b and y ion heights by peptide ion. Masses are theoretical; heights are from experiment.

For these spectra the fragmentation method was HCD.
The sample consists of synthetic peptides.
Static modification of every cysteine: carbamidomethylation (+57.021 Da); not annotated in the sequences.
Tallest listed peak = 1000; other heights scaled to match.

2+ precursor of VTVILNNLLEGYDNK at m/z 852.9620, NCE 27
147.113 <111> [y1]
201.123 <458> [b2]
261.156 <292> [y2]
300.192 <591> [b3]
376.183 <309> [y3]
413.276 <587> [b4]
526.360 <127> [b5]
539.246 <138> [y4]
596.267 <683> [y5]
640.403 <55> [b6]
703.370 <73> [y12(2+)]
725.310 <607> [y6]
752.904 <166> [y13(2+)]
754.446 <100> [b7]
838.394 <545> [y7]
867.530 <132> [b8]
951.478 <268> [y8]
1065.521 <375> [y9]
1179.564 <981> [y10]
1292.648 <1000> [y11]
1405.732 <377> [y12]
1504.801 <105> [y13]

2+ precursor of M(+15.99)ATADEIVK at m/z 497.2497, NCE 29
147.113 <643> [y1]
219.080 <873> [b2]
246.181 <552> [y2]
320.127 <130> [b3]
359.265 <153> [y3]
388.213 <43> [y7(2+)]
488.308 <81> [y4]
603.335 <397> [y5]
635.234 <55> [b6]
674.372 <519> [y6]
775.420 <1000> [y7]
846.457 <326> [y8]

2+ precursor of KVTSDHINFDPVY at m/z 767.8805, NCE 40
182.081 <404> [y1]
228.171 <196> [b2]
281.150 <303> [y2]
329.218 <104> [b3]
334.672 <357> [b6(2+)]
378.202 <394> [y3]
391.214 <89> [b7(2+)]
448.235 <496> [b8(2+)]
521.769 <112> [b9(2+)]
531.277 <327> [b5]
579.283 <499> [b10(2+)]
668.336 <1000> [b6]
781.420 <539> [b7]
895.463 <263> [b8]
1042.532 <152> [b9]
1157.559 <469> [b10]

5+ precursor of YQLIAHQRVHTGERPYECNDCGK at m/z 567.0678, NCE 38
147.113 <400> [y1]
204.134 <722> [y2]
292.129 <459> [b2]
364.165 <1000> [y3]
405.213 <102> [b3]
416.232 <48> [b10(3+)]
479.192 <105> [y4]
518.297 <67> [b4]
574.904 <65> [y14(3+)]
593.235 <81> [y5]
659.960 <68> [y16(3+)]
702.646 <392> [y17(3+)]
742.798 <70> [y12(2+)]
748.332 <392> [y18(3+)]
753.265 <151> [y6]
772.012 <925> [y19(3+)]
793.322 <204> [y13(2+)]
809.706 <221> [y20(3+)]
847.401 <71> [y21(3+)]
861.852 <74> [y14(2+)]
1142.424 <112> [y9]

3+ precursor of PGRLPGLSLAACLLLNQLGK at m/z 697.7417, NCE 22
147.113 <128> [y1]
204.134 <616> [y2]
317.218 <216> [y3]
446.274 <274> [b9(2+)]
481.793 <766> [b10(2+)]
517.311 <443> [b11(2+)]
559.320 <509> [y5]
597.327 <494> [b12(2+)]
653.869 <1000> [b13(2+)]
672.404 <859> [y6]
710.411 <828> [b14(2+)]
766.953 <577> [b15(2+)]
785.488 <497> [y7]
898.572 <343> [y8]
1129.640 <223> [y10]

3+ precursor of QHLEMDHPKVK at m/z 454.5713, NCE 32
147.113 <452> [y1]
236.168 <176> [y4(2+)]
246.181 <273> [y2]
266.125 <46> [b2]
304.698 <206> [y5(2+)]
374.276 <108> [y3]
379.209 <32> [b3]
427.731 <42> [y7(2+)]
471.329 <1000> [y4]
492.253 <135> [y8(2+)]
548.795 <189> [y9(2+)]
608.301 <43> [b10(2+)]
608.388 <110> [y5]
723.415 <141> [y6]
854.455 <162> [y7]
983.498 <35> [y8]

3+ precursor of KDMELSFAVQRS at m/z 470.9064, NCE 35
106.050 <212> [y1]
195.608 <7> [y3(2+)]
244.129 <122> [b2]
245.143 <105> [y4(2+)]
252.610 <3> [b4(2+)]
262.151 <128> [y2]
280.661 <31> [y5(2+)]
309.152 <8> [b5(2+)]
352.668 <38> [b6(2+)]
354.195 <34> [y6(2+)]
375.170 <66> [b3]
390.210 <896> [y3]
489.278 <1000> [y4]
504.212 <199> [b4]
560.315 <938> [y5]
617.296 <144> [b5]
704.328 <173> [b6]
707.383 <213> [y6]
794.416 <65> [y7]
851.397 <88> [b7]
907.500 <4> [y8]
922.434 <35> [b8]

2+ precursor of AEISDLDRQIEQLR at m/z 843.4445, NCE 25
175.119 <241> [y1]
201.087 <60> [b2]
288.203 <71> [y2]
314.171 <44> [b3]
416.262 <250> [y3]
471.778 <1000> [y7(2+)]
585.833 <774> [y9(2+)]
643.347 <49> [y10(2+)]
699.847 <48> [b12(2+)]
743.405 <895> [y12(2+)]
744.341 <58> [b7]
786.447 <70> [y6]
942.548 <69> [y7]
1141.585 <45> [b10]
1270.627 <306> [b11]
1398.686 <65> [b12]
1511.770 <173> [b13]

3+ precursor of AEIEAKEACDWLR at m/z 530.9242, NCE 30
175.119 <173> [y1]
201.087 <1000> [b2]
288.203 <106> [y2]
314.171 <131> [b3]
474.282 <389> [y3]
539.261 <404> [y8(2+)]
574.779 <795> [y9(2+)]
589.309 <205> [y4]
639.301 <551> [y10(2+)]
642.346 <30> [b6]
695.843 <988> [y11(2+)]
749.340 <289> [y5]
760.364 <69> [y12(2+)]
820.377 <536> [y6]
949.420 <729> [y7]
1077.515 <126> [y8]
1148.552 <179> [y9]

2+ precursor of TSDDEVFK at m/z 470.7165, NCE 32
147.113 <249> [y1]
189.087 <342> [b2]
294.181 <812> [y2]
304.114 <11> [b3]
393.250 <205> [y3]
419.141 <58> [b4]
420.193 <19> [y7(2+)]
522.292 <199> [y4]
548.183 <23> [b5]
637.319 <383> [y5]
752.346 <1000> [y6]
839.378 <903> [y7]

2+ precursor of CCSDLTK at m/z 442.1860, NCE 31
147.113 <834> [y1]
248.160 <507> [y2]
321.069 <232> [b2]
361.245 <252> [y3]
362.171 <52> [y6(2+)]
476.271 <187> [y4]
523.128 <251> [b4]
563.304 <1000> [y5]
723.334 <412> [y6]

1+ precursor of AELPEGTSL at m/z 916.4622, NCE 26
201.087 <24> [b2]
219.134 <6> [y2]
314.171 <37> [b3]
377.203 <10> [y4]
411.224 <16> [b4]
506.246 <8> [y5]
540.266 <44> [b5]
597.288 <44> [b6]
603.298 <1000> [y6]
698.336 <138> [b7]
716.383 <184> [y7]
785.368 <52> [b8]

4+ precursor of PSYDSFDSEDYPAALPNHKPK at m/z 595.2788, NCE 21
147.113 <12> [y1]
185.092 <19> [b2]
244.166 <62> [y2]
348.155 <20> [b3]
358.214 <209> [y10(3+)]
360.711 <33> [y6(2+)]
372.261 <12> [y3]
412.568 <45> [y11(3+)]
417.253 <11> [y7(2+)]
450.910 <3> [y12(3+)]
452.772 <26> [y8(2+)]
463.182 <122> [b4]
488.290 <44> [y9(2+)]
493.925 <6> [y13(3+)]
509.319 <6> [y4]
522.935 <67> [y14(3+)]
536.817 <1000> [y10(2+)]
550.214 <209> [b5]
561.278 <17> [y15(3+)]
618.348 <228> [y11(2+)]
623.362 <6> [y5]
675.862 <472> [y12(2+)]
697.283 <79> [b6]
720.415 <92> [y6]
740.383 <145> [y13(2+)]
783.899 <183> [y14(2+)]
812.310 <151> [b7]
833.499 <16> [y7]
841.413 <113> [y15(2+)]
899.342 <27> [b8]
904.536 <13> [y8]
975.573 <8> [y9]
1028.384 <10> [b9]
1072.626 <17> [y10]
1143.411 <88> [b10]

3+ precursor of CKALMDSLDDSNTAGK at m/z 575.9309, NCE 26
147.113 <59> [y1]
204.134 <57> [y2]
275.171 <31> [y3]
289.133 <14> [b2]
302.651 <17> [b5(2+)]
360.164 <22> [b6(2+)]
360.170 <22> [b3]
376.219 <17> [y4]
403.680 <135> [b7(2+)]
404.178 <53> [y8(2+)]
460.222 <20> [b8(2+)]
460.720 <53> [y9(2+)]
473.254 <78> [b4]
490.262 <57> [y5]
517.736 <56> [b9(2+)]
577.294 <170> [y6]
604.295 <100> [b5]
692.321 <319> [y7]
719.321 <93> [b6]
719.330 <93> [y14(2+)]
806.354 <370> [b7]
807.348 <1000> [y8]
919.438 <25> [b8]
920.432 <95> [y9]
1007.464 <59> [y10]